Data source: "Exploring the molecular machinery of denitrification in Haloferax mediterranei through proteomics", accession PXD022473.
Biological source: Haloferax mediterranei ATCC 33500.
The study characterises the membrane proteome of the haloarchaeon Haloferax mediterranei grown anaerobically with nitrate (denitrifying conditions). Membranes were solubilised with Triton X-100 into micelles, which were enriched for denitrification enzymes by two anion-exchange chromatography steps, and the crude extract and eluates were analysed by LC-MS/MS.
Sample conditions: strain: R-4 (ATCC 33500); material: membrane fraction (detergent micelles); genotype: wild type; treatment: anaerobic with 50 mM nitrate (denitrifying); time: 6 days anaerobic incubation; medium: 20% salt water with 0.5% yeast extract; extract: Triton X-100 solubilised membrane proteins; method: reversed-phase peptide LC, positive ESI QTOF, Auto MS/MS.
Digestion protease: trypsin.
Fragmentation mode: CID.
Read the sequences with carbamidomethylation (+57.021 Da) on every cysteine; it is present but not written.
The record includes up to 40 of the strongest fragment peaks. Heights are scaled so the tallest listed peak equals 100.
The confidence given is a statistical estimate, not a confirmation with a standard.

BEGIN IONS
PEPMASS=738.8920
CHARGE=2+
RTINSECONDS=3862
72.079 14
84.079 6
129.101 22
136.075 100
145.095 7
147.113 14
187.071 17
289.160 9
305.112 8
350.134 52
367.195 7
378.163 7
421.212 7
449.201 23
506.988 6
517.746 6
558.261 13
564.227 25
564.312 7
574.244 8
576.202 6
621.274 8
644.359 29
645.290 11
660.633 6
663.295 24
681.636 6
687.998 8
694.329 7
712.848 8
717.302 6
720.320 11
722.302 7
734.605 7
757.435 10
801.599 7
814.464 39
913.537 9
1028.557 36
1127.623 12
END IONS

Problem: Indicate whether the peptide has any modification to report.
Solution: No modifications to list.

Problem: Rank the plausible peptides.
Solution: DAYVDVGLPAETVK (probable, 90%)

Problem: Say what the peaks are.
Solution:
| m/z | ion |
|---|---|
| 147.113 | y1 |
| 644.359 | y6 |
| 757.435 | y7 |
| 814.464 | y8 |
| 913.537 | y9 |
| 1028.557 | y10 |
| 1127.623 | y11 |
| 564.312 | y11++ |
| 187.071 | b2 |
| 350.134 | b3 |
| 449.201 | b4 |
| 564.227 | b5 |
| 663.295 | b6 |
| 720.320 | b7 |
| 129.101 | y1-H2O |
| 645.290 | b6-H2O |
| 378.163 | int YVD |
| 72.079 | Imm-V |
| 136.075 | Imm-Y |

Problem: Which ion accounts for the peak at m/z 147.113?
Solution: What appears at m/z 147.113 is y1, namely the last residue (K), charge 1+.

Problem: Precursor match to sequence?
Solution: Theoretical m/z 738.8827; mass error +12.6 ppm.